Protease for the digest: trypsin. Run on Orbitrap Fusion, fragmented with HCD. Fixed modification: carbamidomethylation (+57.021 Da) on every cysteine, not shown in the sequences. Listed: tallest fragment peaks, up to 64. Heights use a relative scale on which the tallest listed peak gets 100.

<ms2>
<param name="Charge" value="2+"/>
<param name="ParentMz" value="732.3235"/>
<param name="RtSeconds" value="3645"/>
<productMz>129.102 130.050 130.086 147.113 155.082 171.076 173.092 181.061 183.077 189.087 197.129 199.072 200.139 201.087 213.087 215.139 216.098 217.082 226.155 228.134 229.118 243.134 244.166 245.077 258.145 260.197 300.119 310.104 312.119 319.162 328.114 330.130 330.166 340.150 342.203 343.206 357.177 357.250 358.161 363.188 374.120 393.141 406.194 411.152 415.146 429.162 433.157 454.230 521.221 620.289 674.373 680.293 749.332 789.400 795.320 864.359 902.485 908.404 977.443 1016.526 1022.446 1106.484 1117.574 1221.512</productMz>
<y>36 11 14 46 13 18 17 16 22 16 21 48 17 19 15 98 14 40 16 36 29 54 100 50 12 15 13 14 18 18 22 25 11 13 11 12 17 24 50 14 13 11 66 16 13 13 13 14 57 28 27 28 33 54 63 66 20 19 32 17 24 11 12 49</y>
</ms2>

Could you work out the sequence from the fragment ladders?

Precursor m/z 732.3235, charge 2+, neutral mass 1462.632 Da.

From the C-terminus, the y series, with water plus one proton (19.018) as its origin:
y1 147.113: +128.095 = K
y3 319.162: +172.049 = a gap (could be D + G, in either order)
y4 406.194: +87.032 = S
y5 521.221: +115.027 = D
y6 620.289: +99.068 = V
y7 749.332: +129.043 = E
y8 864.359: +115.027 = D
y9 977.443: +113.084 = L/I
y10 1106.484: +129.041 = E
y11 1221.512: +115.028 = D
Step from the final y ion to the whole peptide (MH+): 242.13 = a gap (could be E + L/I, or K + N, in either order)

b series, read from the N-terminus, starting from a proton (1.007):
b2 243.134: +242.127 = a gap (could be E + L/I, or K + N, in either order)
b3 358.161: +115.027 = D

Partial sequence: [242.127 Da]DELDEVDS[172.049 Da]K. L is written for L/I.

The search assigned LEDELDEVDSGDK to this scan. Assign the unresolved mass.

The gap of 242.127 is LE, calculated 242.127.
The gap of 172.049 is GD, calculated 172.048.
The whole peptide comes to 1462.631 Da, against 1462.632 measured.

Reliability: 0.99
Matched peaks: a2 (215.14), y8 (864.36), y4 (406.19), y5 (521.22), b2 (243.13), b3 (358.16), y11 (1221.51), y1 (147.11), y1-H2O (129.10), y7 (749.33), y9 (977.44), y6 (620.29), y3 (319.16), y1-NH3 (130.09), b3-H2O (340.15), internal EDE (374.12), a3 (330.17), y10 (1106.48)
Another precursor seems to contribute: ESETNIDTSELPK (2+, m/z 731.85): b2 (217.08), y2 (244.17), y3 (357.25), y6 (674.37), y7 (789.40), y8 (902.49), y9 (1016.53), y10 (1117.57)